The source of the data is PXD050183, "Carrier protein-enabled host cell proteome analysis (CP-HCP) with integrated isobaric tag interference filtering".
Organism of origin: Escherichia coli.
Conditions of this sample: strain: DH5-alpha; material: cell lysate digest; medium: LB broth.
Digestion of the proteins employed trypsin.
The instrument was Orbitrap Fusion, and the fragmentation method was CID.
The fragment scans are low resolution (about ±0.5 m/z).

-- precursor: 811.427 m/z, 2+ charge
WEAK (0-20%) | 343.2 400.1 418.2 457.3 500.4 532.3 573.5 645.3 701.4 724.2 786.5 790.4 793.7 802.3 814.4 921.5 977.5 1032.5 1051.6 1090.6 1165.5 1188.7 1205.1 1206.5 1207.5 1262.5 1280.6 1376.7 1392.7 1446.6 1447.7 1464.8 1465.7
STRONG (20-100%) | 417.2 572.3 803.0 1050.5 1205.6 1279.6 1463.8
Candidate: (tmt)-INDELYLDGNAR, 99%
Modified residues: a TMT 6/10/11-plex tag on the N-terminus
Elemental formula: C67[13C]4H113N18[15N]O24
Calculated mass: 1620.8310 Da
Intensity explained: 82%
Bond coverage: 10 of 11
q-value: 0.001
Precursor neutral mass: 1620.839 Da
Fragment assignments: y4+ 417.2 | y5+ 532.3 | y6+ 645.3 | y8+ 921.5 | y9+ 1050.5 | y10+ 1165.5 | y11+ 1279.6 | b1+ 343.2 | b2+ 457.3 | b3+ 572.3 | b4+ 701.4 | b5+ 814.4 | b6+ 977.5 | b7+ 1090.6 | b8+ 1205.6 | b10+ 1376.7 | b11+ 1447.7 | y4-NH3+ 400.1 | y7-H2O+ 790.4 | y9-H2O+ 1032.5 | b8-NH3+ 1188.7 | a5+ 786.5 | prec-H2O++ 802.3 | y4+ isotope 418.2 | y9+ isotope 1051.6 | b8+ isotope 1206.5 | y11+ isotope 1280.6